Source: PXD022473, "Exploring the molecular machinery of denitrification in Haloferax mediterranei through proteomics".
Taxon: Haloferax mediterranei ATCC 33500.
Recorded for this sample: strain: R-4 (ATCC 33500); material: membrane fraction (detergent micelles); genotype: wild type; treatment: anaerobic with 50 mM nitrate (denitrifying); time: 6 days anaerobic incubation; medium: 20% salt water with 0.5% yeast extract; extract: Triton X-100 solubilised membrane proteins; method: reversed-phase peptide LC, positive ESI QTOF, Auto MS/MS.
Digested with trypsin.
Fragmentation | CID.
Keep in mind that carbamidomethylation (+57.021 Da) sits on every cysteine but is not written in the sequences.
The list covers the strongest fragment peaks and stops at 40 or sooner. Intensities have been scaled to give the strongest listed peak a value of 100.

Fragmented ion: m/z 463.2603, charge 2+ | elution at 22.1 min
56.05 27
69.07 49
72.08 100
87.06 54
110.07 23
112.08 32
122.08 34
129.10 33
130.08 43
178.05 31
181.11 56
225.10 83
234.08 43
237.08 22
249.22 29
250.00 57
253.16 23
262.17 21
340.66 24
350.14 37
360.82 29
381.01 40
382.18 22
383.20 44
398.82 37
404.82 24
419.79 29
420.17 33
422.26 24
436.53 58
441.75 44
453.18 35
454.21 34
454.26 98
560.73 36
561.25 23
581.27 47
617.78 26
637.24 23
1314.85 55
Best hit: HSLENVVK
Assignment confidence: more likely than not, 80%
Neutral mass: 924.506 Da
Marked peaks: b2 225.10, b5 581.27, precursor-H2O^2+ 454.26, Imm-V 72.08, Imm-N 87.06, Imm-H 110.07